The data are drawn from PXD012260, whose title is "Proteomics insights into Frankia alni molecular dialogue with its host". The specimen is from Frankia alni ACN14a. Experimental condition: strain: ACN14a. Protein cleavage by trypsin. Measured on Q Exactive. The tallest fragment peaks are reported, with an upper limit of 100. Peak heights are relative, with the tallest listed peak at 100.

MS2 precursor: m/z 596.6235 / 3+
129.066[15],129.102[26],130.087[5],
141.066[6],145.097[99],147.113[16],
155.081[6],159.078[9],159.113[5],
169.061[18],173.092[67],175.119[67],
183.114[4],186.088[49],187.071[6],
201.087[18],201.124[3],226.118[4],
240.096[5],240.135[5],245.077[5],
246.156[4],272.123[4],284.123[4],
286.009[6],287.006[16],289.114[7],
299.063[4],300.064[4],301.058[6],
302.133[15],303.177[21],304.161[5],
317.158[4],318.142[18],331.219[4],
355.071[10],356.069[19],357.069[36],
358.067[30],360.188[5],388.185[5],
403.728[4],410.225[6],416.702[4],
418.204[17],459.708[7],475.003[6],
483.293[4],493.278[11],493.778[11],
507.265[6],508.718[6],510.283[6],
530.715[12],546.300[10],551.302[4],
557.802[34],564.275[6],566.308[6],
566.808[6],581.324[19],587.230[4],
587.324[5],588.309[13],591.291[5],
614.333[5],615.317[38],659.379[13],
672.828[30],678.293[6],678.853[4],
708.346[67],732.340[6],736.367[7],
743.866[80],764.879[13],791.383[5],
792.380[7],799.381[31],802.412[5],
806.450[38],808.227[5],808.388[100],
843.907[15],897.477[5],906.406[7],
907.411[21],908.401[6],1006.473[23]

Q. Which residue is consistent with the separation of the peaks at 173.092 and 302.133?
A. The distance between the peaks is 129.041, which fits the residue mass of glutamate (E), 129.043.

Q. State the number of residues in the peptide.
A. The peptide is 17 residues long.

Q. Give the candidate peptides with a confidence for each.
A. TAEAADDEAARQAALER
Conf.: high

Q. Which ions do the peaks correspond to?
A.
ion	m/z
y1	175.119
y2	304.161
y9 2+	493.278
y10 2+	557.802
y11 2+	615.317
y12 2+	672.828
y13 2+	708.346
y14 2+	743.866
y15 2+	808.388
y16 2+	843.907
b2	173.092
b3	302.133
y15-H2O 2+	799.381
b2-H2O	155.081
b3-H2O	284.123
a2	145.097
int. AD-CO	159.078
int. AD	187.071
int. AE	201.087
int. DE	245.077
int. AEA	272.123
y9 2+ isotope	493.778

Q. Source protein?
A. Ribonuclease Y (rny, Q0RDW7), residues 335 to 351.

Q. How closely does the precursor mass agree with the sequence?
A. The theoretical value, m/z 596.6221, yields a relative error of +2.3 ppm.

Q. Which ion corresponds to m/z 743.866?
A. It is y14 2+ at m/z 743.866: the last 14 residues (AADDEAARQAALER), charge 2+.

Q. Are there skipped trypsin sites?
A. Cleavage did not occur after R11; the total is 1.